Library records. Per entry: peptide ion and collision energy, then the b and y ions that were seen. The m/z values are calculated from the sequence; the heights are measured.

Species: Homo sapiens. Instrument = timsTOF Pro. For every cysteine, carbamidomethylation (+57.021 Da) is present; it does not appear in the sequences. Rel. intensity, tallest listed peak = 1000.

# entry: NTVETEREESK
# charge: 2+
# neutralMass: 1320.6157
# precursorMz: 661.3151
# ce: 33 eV
#mz;relative abundance;assignment
216.098;1000;b2
234.145;901;y2
315.166;155;b3
444.209;549;b4
492.230;648;y4
545.257;366;b5
648.331;141;y5
777.374;662;y6
830.400;507;b7
878.421;732;y7
1007.464;282;y8
1088.485;493;b9
1106.532;169;y9
1175.517;563;b10
//

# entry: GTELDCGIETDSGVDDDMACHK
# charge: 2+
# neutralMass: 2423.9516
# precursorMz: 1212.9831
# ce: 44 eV
#mz;relative abundance;assignment
284.172;314;y2
515.240;1000;y4
761.307;143;y6
846.366;371;b8
975.409;400;b9
1076.456;143;b10
1147.451;143;y10
//

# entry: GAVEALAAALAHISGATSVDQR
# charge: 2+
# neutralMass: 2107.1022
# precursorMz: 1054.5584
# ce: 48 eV
#mz;relative abundance;assignment
228.134;646;b3
303.178;667;y2
357.177;788;b4
418.204;606;y3
428.214;1000;b5
517.273;394;y4
541.298;707;b6
604.305;475;y5
612.335;586;b7
683.372;838;b8
705.353;535;y6
754.409;748;b9
776.390;273;y7
833.411;111;y8
867.493;535;b10
920.443;283;y9
938.531;515;b11
1033.527;434;y10
1075.589;444;b12
1170.586;475;y11
1188.674;202;b13
1241.623;242;y12
1275.706;485;b14
1354.707;283;y13
1496.782;222;y15
1567.819;101;y16
//

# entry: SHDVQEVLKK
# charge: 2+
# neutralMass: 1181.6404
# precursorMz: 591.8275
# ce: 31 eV
#mz;relative abundance;assignment
225.098;1000;b2
275.208;592;y2
340.125;251;b3
388.292;117;y3
567.252;140;b5
616.403;302;y5
744.461;179;y6
908.447;285;b8
958.557;246;y8
//

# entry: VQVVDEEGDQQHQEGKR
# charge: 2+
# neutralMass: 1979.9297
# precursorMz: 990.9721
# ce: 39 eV
#mz;relative abundance;assignment
327.203;423;b3
489.278;596;y4
541.298;1000;b5
617.337;981;y5
670.341;827;b6
754.395;423;y6
971.432;212;b9
1182.561;596;y10
//

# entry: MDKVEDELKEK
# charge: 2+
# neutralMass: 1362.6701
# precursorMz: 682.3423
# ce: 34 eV
#mz;relative abundance;assignment
276.155;658;y2
375.170;217;b3
404.250;600;y3
474.238;733;b4
517.334;450;y4
603.281;558;b5
646.377;600;y5
718.308;325;b6
761.404;550;y6
847.350;275;b7
890.447;1000;y7
960.434;292;b8
989.515;442;y8
1088.529;92;b9
1117.610;683;y9
1217.572;100;b10
1232.637;125;y10
//

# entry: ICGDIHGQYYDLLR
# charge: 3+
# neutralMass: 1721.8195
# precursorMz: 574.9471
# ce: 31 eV
#mz;relative abundance;assignment
274.122;79;b2
288.203;262;y2
348.660;87;b6²⁺
401.287;659;y3
441.200;405;b8²⁺
446.170;976;b4
516.314;421;y4
559.254;175;b5
582.793;770;y9²⁺
639.336;1000;y10²⁺
679.377;714;y5
696.849;87;y11²⁺
725.360;690;y12²⁺
805.375;548;y13²⁺
842.441;428;y6
970.499;373;y7
1027.521;754;y8
1164.580;87;y9
1449.712;206;y12
//

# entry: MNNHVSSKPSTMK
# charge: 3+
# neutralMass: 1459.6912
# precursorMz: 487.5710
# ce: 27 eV
#mz;relative abundance;assignment
246.091;91;b2
249.100;30;b4²⁺
278.153;235;y2
282.147;164;y5²⁺
346.194;56;y6²⁺
360.134;76;b3
379.201;220;y3
389.710;141;y7²⁺
433.226;58;y8²⁺
466.233;313;y4
482.760;114;y9²⁺
497.193;303;b4
498.240;124;b9²⁺
541.756;157;b10²⁺
551.290;205;y10²⁺
563.286;1000;y5
592.280;131;b11²⁺
596.261;136;b5
608.311;61;y11²⁺
657.800;121;b12²⁺
665.333;66;y12²⁺
683.293;76;b6
691.381;33;y6
770.325;93;b7
778.413;177;y7
865.445;290;y8
898.420;35;b8
964.513;151;y9
//

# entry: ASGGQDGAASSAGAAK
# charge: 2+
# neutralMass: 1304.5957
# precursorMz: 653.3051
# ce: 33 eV
#mz;relative abundance;assignment
504.278;776;y6
591.310;811;y7
644.263;1000;b8
662.347;207;y8
733.384;172;y9
790.405;207;y10
905.432;500;y11
1033.491;896;y12
1159.497;845;b15
//